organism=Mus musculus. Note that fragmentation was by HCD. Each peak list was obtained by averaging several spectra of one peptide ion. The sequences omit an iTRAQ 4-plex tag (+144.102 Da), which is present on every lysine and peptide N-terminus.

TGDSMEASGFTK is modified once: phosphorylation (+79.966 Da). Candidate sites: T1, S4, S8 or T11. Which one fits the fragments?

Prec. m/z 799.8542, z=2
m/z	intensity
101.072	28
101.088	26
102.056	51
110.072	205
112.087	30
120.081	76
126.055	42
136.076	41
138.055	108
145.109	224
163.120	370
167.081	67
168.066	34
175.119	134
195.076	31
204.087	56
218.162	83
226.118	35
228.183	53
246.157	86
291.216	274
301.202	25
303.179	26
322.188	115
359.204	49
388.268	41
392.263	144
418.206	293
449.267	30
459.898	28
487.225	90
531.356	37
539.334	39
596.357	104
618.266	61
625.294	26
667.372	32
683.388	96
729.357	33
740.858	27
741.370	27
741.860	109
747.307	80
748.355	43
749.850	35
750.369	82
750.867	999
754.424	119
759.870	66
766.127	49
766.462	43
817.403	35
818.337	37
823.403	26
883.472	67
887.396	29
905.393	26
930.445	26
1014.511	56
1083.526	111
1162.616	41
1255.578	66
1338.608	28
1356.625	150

The fragment evidence, b(1) at 246.157, b(2) at 303.179 and b(3) at 418.206, agrees with S4 but not with T1. When tested against y(5) at 683.388, y(6) at 754.424 and y(7) at 883.472, the placement at S4 holds and the placement at S8 does not. On the basis of y(2) at 392.263, y(4) at 596.357 and y(6) at 754.424, the site that fits is S4, not T11. TGDS(+79.97)MEASGFTK, with S4 as the site.

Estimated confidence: confident, 99%
Peak assignments: immonium E 102.056 | immonium F 120.081 | tag ion 145.109 | a(1) 218.162 | b(1) 246.157 | y(1) 291.216 | b(2) 303.179 | y(2) 392.263 | b(3) 418.206 | b(4)-H3PO4 487.225 | y(3) 539.334 | y(4) 596.357 | b(5)-H3PO4 618.266 | y(5) 683.388 | b(6)-H3PO4 747.307 | prec-H3PO4++ 750.867 | y(6) 754.424 | b(7)-H3PO4 818.337 | y(7) 883.472 | b(8)-H3PO4 905.393 | y(8) 1014.511 | y(9)-H3PO4 1083.526 | y(11)-H3PO4 1255.578